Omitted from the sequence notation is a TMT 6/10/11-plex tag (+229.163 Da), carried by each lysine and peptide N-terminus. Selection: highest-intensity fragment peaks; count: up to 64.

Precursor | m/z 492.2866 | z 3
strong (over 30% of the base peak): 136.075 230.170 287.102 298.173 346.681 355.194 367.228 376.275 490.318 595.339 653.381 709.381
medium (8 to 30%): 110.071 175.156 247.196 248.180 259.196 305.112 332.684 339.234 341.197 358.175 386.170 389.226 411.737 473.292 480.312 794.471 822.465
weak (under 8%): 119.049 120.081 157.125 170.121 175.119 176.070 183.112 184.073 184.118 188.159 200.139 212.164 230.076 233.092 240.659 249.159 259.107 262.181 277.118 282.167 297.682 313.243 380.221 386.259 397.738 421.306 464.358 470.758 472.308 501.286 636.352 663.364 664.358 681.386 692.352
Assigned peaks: {"y_1": 376.28, "y_2": 490.32, "y_3": 653.38, "b_1": 367.23, "b_1^2": 184.12, "b_2": 480.31, "b_2^2": 240.66, "b_3": 595.34, "b_3^2": 298.17, "b_4": 709.38, "b_4^2": 355.19, "b_5": 822.47, "b_5^2": 411.74, "y_2-H2O": 472.31, "y_2-NH3": 473.29, "y_3-NH3": 636.35, "b_4-NH3": 692.35, "b_4-NH3^2": 346.68, "a_1": 339.23, "a_4": 681.39, "a_5": 794.47, "int(DN)": 230.08, "immonium H": 110.07, "immonium Y": 136.08, "tag ion": 230.17}
Peptide call: HLDNLYNK
Probability correct: 99%
Modified residues: only the fixed ones | Error: +2.3 ppm | Intensity explained: 72% | Bonds covered: 7 of 7 | From protein: 3'-5' exonuclease domain-containing protein (PF3D7_0727900, Q8IBH8) | Location: 558-565 | Order not shown by the fragments: none

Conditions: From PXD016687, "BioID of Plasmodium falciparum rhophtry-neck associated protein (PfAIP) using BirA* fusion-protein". The sample was sourced from Plasmodium falciparum. Experimental condition: material: schizont-infected erythrocytes; genotype: PfAIP-2xFKBP-GFP with mCherry-FRB-BirA* ligase; extract: streptavidin enrichment of biotinylated proteins; method: TMT labelling, nanoLC-MS/MS Q Exactive Plus, positive DDA; mixed samples: rapalog-treated and untreated. The protease used was trypsin.